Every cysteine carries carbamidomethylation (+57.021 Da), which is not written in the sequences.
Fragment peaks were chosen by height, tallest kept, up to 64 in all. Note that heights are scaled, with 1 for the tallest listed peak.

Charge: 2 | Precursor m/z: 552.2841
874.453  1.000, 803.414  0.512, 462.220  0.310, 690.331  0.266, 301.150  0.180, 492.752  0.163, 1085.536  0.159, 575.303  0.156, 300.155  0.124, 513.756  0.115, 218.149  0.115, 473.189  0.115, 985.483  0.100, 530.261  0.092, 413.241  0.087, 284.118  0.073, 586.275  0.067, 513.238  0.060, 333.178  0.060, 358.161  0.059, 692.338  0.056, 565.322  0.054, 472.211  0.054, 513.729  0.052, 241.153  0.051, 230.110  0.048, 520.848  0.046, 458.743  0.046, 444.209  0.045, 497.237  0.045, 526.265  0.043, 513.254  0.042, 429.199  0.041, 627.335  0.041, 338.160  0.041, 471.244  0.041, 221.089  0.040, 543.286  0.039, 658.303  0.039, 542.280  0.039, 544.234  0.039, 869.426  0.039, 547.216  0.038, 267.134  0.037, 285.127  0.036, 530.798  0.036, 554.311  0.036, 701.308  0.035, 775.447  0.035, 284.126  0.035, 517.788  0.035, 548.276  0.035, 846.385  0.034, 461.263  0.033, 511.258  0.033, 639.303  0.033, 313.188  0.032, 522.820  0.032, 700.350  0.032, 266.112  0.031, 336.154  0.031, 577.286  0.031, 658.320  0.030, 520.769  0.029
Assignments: y2 = 218.149, b2 = 230.110, b3-NH3 = 284.126, int. ALD = 300.155, b3 = 301.150, int. QAL = 313.188, y3 = 333.178, int. DIE = 358.161, int. ALDI = 413.241, int. IEDA = 429.199, y4-H2O = 444.209, y4 = 462.220, int. LDIE = 471.244, int. DIED = 473.189, y9-H2O(2+) = 492.752, y5 = 575.303, y6 = 690.331, y7 = 803.414, y8 = 874.453, y9-NH3 = 985.483
Match: TQALDIEDAK - 99%
Modified residues: none | Elemental formula: C46H78N12O19 | Calculated monoisotopic mass: 1102.5506 Da | Bonds covered: 7 of 9 | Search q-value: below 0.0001 | Neutral mass: 1102.554 Da | Order taken from the database: T1-Q2, A9-K10

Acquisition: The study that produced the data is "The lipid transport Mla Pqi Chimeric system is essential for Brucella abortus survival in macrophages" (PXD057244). Origin (species): Brucella abortus. Conditions of this sample: material: cell lysate; extract: Strep-tag affinity pull-down of MpcA (MagStrep XT beads). Digestion of the proteins employed trypsin. Acquired on timsTOF Pro.